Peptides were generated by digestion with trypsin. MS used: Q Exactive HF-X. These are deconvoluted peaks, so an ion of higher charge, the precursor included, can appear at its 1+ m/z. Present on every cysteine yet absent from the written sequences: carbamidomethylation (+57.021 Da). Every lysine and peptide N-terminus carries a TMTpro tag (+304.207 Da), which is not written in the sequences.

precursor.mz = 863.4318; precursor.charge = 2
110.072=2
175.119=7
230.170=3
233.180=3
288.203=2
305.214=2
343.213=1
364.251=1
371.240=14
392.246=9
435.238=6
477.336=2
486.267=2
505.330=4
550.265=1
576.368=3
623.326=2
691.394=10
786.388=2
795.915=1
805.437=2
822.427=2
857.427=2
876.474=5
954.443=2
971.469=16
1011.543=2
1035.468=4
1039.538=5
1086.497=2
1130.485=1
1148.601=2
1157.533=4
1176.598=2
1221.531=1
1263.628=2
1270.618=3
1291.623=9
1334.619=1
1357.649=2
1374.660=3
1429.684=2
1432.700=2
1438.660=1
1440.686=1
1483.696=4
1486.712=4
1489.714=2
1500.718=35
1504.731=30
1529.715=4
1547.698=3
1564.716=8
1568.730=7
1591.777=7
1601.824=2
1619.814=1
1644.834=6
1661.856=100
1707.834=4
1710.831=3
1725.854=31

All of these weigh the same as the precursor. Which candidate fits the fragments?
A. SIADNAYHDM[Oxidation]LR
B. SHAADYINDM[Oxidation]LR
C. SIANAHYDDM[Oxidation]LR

The answer is SIADNAYHDM[Oxidation]LR, option A. The b and y ions that match come to 17 for A, 9 for B and 12 for C.

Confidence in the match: almost certain, 99%
Identified fragments: 110.072 = immonium H, 175.119 = y1, 288.203 = y2, 305.214 = tag ion, 364.251 = a1, 371.240 = y3-CH4SO, 392.246 = b1, 435.238 = y3, 477.336 = a2, 486.267 = y4-CH4SO, 505.330 = b2, 550.265 = y4, 576.368 = b3, 623.326 = y5-CH4SO, 691.394 = b4, 786.388 = y6-CH4SO, 805.437 = b5, 857.427 = y7-CH4SO, 876.474 = b6, 971.469 = y8-CH4SO, 1011.543 = a7, 1035.468 = y8, 1039.538 = b7, 1086.497 = y9-CH4SO, 1148.601 = a8, 1157.533 = y10-CH4SO, 1176.598 = b8, 1221.531 = y10, 1263.628 = a9, 1270.618 = y11-CH4SO, 1291.623 = b9, 1334.619 = y11, 1374.660 = b10-CH4SO, 1438.660 = b10, 1725.854 = parent